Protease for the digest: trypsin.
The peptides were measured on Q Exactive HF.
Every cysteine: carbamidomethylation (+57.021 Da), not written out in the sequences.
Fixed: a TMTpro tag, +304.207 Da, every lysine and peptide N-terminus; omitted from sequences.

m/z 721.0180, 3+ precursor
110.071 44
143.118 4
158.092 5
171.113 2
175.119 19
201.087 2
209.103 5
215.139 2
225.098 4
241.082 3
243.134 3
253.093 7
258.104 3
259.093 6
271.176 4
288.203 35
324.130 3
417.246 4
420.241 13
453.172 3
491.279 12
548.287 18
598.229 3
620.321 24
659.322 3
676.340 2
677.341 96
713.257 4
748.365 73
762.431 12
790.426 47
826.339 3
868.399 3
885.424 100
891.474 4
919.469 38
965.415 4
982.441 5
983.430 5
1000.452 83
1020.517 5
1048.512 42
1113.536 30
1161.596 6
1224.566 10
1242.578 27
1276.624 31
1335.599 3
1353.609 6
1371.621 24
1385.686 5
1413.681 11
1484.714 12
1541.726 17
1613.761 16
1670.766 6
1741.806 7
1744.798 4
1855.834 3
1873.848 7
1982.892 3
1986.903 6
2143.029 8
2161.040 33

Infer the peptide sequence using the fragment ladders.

Neutral precursor mass: 2160.032 Da, from m/z 721.0180 at charge 3+.

y ladder as read from the C-terminus, with water plus a proton (19.018) as the base:
y1 175.119: +156.101 = R
y2 288.203: +113.084 = L/I
y3 417.246: +129.043 = E
y4 548.287: +131.041 = M
y6 748.365: +200.078 = a mass that would fit A + E
y7 885.424: +137.059 = H
y8 1000.452: +115.028 = D
y9 1113.536: +113.084 = L/I
y10 1242.578: +129.042 = E
y11 1371.621: +129.043 = E
y13 1541.726: +170.105 = a mass that would fit A + V, or G + L/I
y14 1670.766: +129.040 = E
y15 1741.806: +71.040 = A
Delta mass, final y ion to intact peptide (MH+): 419.23 = D with the terminal +304.21

The b ions, taken from the N-terminus, build up from a proton (1.007):
b1 420.241: +419.234 = D with the terminal +304.21
b2 491.279: +71.038 = A
b3 620.321: +129.042 = E
b4 677.341: +57.020 = G
b5 790.426: +113.085 = L/I
b6 919.469: +129.043 = E
b7 1048.512: +129.043 = E
b8 1161.596: +113.084 = L/I
b9 1276.624: +115.028 = D
b10 1413.681: +137.057 = H
b11 1484.714: +71.033 = A
b12 1613.761: +129.047 = E
b13 1744.798: +131.037 = M
b14 1873.848: +129.050 = E
From the final b ion to the whole peptide (MH+ minus water): 269.18 = a mass that would fit L/I + R

The sequence assigned to this spectrum is DAEGLEEIDHAEMELR, and its computed mass is 2160.033 Da. The ladders do not distinguish L from I.

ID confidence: confident
Peak identities: 885.424 (y(7)), 677.341 (b(4)), 1000.452 (y(8)), 748.365 (y(6)), 790.426 (b(5)), 110.071 (Imm-H), 1048.512 (b(7)), 919.469 (b(6)), 288.203 (y(2)), 2161.040 (precursor), 1276.624 (b(9)), 1113.536 (y(9)), 1242.578 (y(10)), 620.321 (b(3)), 1371.621 (y(11)), 175.119 (y(1)), 548.287 (y(4)), 1541.726 (y(13)), 1613.761 (b(12)), 420.241 (b(1)), 762.431 (a(5)), 491.279 (b(2)), 1484.714 (b(11)), 1413.681 (b(10)), 1224.566 (y(10)-H2O), 1873.848 (b(14)), 253.093 (DH internal), 1741.806 (y(15)), 1161.596 (b(8)), 259.093 (EE internal), 1353.609 (y(11)-H2O), 1670.766 (y(14)), 1020.517 (a(7)), 209.103 (HA internal), 1385.686 (a(10)), 982.441 (y(8)-H2O), 158.092 (y(1)-NH3), 983.430 (y(8)-NH3), 1744.798 (b(13)), 271.176 (y(2)-NH3), 417.246 (y(3)), 225.098 (DH-CO internal), 891.474 (a(6)), 143.118 (GL-CO internal), 241.082 (EE-H2O internal), 243.134 (LE internal), 324.130 (DHA internal), 453.172 (DHAE internal), 868.399 (y(7)-NH3), 1855.834 (b(14)-H2O), 201.087 (AE internal), 215.139 (LE-CO internal), 171.113 (GL internal)